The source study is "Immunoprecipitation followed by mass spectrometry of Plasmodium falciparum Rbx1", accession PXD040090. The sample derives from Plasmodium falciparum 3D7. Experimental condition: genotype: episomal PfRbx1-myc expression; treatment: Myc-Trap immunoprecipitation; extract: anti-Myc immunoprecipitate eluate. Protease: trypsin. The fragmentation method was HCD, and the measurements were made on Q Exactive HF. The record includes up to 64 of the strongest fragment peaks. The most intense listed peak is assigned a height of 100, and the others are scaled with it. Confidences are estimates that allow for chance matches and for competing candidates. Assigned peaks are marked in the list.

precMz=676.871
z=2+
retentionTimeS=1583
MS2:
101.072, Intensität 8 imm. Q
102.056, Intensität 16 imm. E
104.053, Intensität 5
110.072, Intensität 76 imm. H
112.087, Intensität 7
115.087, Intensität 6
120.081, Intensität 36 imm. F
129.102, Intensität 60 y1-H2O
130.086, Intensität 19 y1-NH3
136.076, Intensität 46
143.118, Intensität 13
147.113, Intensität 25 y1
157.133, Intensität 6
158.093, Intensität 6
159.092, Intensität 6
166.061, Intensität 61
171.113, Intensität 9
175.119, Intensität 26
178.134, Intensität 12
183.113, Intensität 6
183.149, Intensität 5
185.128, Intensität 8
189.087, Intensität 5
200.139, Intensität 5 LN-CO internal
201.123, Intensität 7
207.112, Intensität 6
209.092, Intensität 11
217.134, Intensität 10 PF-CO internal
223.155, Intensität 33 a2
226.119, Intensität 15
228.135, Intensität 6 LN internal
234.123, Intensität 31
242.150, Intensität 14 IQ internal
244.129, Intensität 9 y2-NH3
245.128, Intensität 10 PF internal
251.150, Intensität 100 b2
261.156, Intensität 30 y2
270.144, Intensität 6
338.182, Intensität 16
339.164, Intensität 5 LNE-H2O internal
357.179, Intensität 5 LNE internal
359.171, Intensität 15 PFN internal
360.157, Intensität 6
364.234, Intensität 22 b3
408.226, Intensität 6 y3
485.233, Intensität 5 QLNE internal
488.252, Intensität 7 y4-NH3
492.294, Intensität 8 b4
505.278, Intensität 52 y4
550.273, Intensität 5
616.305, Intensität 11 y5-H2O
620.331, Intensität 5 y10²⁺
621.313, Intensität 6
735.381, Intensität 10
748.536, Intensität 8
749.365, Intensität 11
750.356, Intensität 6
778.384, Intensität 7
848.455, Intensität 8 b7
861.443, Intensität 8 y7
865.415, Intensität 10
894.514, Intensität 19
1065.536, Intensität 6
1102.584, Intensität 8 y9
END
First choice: IHIQLNEPFNK
Chance of being right: 0.99
Next best: none close
Molecular formula: C62H97N17O17
Calculated monoisotopic mass: 1351.7248 Da
Share of listed intensity explained: 60%
Cleavages seen: 8 of 10
Protein: Cullin-1, putative (PF3D7_0811000, Q8IAU5)
Residues: 616-626
Organism: Plasmodium falciparum
Order not shown by the fragments: L5-E7